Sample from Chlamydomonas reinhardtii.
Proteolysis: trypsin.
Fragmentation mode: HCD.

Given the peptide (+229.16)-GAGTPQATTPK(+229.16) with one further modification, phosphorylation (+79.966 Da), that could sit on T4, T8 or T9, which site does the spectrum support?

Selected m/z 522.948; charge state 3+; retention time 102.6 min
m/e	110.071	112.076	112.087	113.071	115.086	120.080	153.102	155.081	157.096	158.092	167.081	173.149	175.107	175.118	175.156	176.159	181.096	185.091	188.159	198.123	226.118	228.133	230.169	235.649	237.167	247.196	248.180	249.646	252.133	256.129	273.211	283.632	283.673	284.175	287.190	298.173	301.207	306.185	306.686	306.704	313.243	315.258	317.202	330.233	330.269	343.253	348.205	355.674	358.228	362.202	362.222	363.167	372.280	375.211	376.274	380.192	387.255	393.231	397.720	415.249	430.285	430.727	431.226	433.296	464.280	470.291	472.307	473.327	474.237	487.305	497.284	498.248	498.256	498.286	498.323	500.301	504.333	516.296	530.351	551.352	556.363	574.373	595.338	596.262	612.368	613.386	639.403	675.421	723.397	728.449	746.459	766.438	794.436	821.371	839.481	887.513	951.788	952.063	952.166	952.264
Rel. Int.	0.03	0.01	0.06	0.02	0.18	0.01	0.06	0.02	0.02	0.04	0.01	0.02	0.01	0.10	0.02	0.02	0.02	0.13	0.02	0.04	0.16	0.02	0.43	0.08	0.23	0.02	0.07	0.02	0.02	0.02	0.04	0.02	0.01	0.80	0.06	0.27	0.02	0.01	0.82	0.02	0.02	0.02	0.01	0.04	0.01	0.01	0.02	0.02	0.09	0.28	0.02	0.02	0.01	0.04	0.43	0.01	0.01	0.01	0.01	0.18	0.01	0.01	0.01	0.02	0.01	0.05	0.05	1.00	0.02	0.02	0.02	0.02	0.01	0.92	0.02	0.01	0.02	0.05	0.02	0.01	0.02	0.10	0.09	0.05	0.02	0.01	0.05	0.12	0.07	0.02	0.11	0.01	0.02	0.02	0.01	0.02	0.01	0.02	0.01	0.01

Modification site T4, peptide (+229.16)-GAGT(+79.97)PQATTPK(+229.16). Evidence: b(4) at 596.262, y(4) at 675.421 and y(5) at 746.459. Fits T4. Does not fit T8. Placement on T4 fits y(3) at 574.373, y(4) at 675.421 and y(5) at 746.459; placement on T9 does not.

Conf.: very high
Peak labels: y(2) 473.327, b(4)-H3PO4 498.286, cleaved tag 230.169, y(1) 376.274, y(2)++ 237.167, b(3) 415.249, int. PQ 226.118, y(4) 675.421, y(5) 746.459, y(3) 574.373, b(5)-H3PO4 595.338, b(2) 358.228, b(6)-H3PO4 723.397, b(1) 287.190, b(4) 596.262, a(2) 330.233, int. PQ-CO 198.123, y(3)-H2O 556.363, b(6) 821.371, y(5)-H2O 728.449, b(7)-H3PO4 794.436, a(3) 387.255